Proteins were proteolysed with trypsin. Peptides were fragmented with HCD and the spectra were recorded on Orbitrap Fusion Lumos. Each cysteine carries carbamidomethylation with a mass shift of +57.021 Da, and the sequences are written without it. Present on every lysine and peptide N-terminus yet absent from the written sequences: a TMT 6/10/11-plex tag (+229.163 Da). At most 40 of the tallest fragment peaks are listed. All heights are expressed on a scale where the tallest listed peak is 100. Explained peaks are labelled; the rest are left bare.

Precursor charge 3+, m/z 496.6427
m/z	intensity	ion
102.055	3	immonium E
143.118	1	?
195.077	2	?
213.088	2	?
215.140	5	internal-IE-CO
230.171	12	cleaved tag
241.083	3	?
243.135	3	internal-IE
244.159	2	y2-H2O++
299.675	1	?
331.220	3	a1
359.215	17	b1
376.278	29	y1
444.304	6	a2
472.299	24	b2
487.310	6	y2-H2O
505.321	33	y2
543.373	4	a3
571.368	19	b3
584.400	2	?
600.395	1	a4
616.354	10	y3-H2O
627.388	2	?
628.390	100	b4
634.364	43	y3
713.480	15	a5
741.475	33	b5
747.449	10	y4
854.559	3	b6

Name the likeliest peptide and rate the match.
* ELVGIIEEK (confident, 99%)

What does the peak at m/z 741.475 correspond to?
The peak at m/z 741.475 is the ion b5, which here means the first 5 residues (ELVGI), charge 1+.